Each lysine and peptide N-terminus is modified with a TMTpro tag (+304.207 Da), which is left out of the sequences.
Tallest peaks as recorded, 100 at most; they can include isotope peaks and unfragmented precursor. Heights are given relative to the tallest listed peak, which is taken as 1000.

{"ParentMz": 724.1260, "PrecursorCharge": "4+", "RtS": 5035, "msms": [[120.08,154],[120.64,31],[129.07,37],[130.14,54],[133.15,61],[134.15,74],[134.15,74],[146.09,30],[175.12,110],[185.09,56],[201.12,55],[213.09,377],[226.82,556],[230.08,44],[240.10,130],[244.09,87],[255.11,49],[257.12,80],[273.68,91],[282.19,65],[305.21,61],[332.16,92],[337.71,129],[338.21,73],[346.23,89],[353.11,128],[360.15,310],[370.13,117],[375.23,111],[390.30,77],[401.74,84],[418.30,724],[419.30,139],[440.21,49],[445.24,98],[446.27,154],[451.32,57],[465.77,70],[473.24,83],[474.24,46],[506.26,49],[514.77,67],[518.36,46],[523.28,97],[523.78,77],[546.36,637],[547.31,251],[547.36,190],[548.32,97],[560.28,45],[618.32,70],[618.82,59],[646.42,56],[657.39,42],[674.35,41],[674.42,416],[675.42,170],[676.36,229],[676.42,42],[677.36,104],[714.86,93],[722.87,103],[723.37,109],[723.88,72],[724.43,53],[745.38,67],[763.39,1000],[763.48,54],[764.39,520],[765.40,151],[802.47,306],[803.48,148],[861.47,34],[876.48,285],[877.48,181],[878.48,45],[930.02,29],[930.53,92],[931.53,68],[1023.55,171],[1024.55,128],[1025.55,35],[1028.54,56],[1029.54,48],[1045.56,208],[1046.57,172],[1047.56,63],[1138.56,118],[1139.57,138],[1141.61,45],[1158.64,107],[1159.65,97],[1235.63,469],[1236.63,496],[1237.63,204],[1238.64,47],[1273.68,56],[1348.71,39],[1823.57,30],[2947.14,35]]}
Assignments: imm. F at 120.08, reporter at 130.14, reporter at 133.15, reporter at 134.15, reporter at 134.15, y1 at 175.12, int. PD-CO at 185.09, int. IS at 201.12, int. PD at 213.09, int. DN at 230.08, int. QD at 244.09, int. QQ at 257.12, intact tag at 305.21, int. PDF at 360.15, y3 at 375.23, a1 at 390.30, b1 at 418.30, b1 M+1 at 419.30, y4 at 446.27, int. LPDF at 473.24, int. LPDF M+1 at 474.24, a2 at 518.36, b2 at 546.36, y5 at 547.31, b2 M+1 at 547.36, y5 M+1 at 548.32, y11²⁺ at 618.32, y11²⁺ M+1 at 618.82, a3 at 646.42, b3-NH3 at 657.39, b3 at 674.42, b3 M+1 at 675.42, y6 at 676.36, b3 M+2 at 676.42, y6 M+1 at 677.36, y7-H2O at 745.38, y7 at 763.39, y7 M+1 at 764.39, y7 M+2 at 765.40, b4 at 802.47, b4 M+1 at 803.48, y8 at 876.48, y8 M+1 at 877.48, y8 M+2 at 878.48, b5 at 930.53, b5 M+1 at 931.53, y9 at 1023.55, y9 M+1 at 1024.55, y9 M+2 at 1025.55, b6-NH3 at 1028.54, b6-NH3 M+1 at 1029.54, b6 at 1045.56, b6 M+1 at 1046.57, b6 M+2 at 1047.56, y10 at 1138.56, y10 M+1 at 1139.57, b7-NH3 at 1141.61, b7 at 1158.64, b7 M+1 at 1159.65, y11 at 1235.63, y11 M+1 at 1236.63, y11 M+2 at 1237.63, y11 M+3 at 1238.64, b8 at 1273.68, y12 at 1348.71
Candidate: IQQQQDIDNGTLPDFISETASIR (99%)
PTMs: only the fixed ones
Theoretical neutral mass: 2892.4790 Da
Backbone bonds with an ion: 19 of 22
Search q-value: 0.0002
Measured neutral mass: 2892.475 Da
Order not fixed by the main ion series: N9-T11, S21-I22

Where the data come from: Enzymatic digestion was performed using trypsin. Spectra were acquired on Orbitrap Fusion Lumos.